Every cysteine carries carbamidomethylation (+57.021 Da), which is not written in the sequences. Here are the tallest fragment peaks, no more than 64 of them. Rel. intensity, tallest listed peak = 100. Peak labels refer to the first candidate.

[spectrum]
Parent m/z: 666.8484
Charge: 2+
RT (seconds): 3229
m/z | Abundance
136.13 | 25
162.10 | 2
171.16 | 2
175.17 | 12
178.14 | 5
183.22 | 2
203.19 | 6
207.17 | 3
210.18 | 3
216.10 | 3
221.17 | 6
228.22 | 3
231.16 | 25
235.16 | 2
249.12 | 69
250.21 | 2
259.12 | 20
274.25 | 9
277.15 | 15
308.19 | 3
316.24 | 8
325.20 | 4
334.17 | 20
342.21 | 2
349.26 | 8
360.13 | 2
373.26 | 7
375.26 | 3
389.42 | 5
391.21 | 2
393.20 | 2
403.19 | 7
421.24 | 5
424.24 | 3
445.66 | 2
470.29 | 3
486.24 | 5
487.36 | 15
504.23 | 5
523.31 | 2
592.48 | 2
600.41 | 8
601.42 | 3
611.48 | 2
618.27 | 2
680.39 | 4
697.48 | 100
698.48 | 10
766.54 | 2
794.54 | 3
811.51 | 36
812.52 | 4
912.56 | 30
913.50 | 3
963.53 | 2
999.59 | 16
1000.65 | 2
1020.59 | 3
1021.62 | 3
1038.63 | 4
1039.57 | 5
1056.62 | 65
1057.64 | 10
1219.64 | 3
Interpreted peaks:
697.48,y6
249.12,a2
1056.62,y10
811.51,y7
912.56,y8
136.13,Imm-Y
259.12,b2-H2O
334.17,b3
999.59,y9
277.15,b2
487.36,y4
175.17,y1
1057.64,y10+i
698.48,y6+i
274.25,y2
349.26,y6^2
600.41,y5
316.24,b3-H2O
403.19,b4-H2O
373.26,y3
504.23,b5-H2O
421.24,b4
1039.57,y10-NH3
812.52,y7+i
1038.63,y10-H2O
680.39,y6-NH3
601.42,y5+i
913.50,y8+i
470.29,y4-NH3
1219.64,y11
794.54,y7-NH3
393.20,a4
618.27,b6-H2O
1000.65,y9+i
Proposed sequence: (+42.01)-AYGSTNPINVVR
Posterior probability: 80%
Measured neutral mass: 1331.682 Da

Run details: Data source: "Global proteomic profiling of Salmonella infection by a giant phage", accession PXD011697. Species of origin: Salmonella phage SPN3US. The sample: material: cells; medium: M9CA medium with glucose. For digestion, trypsin was used. Mass spectrometer: Orbitrap Fusion Lumos. The fragment scans are low resolution (about ±0.5 m/z).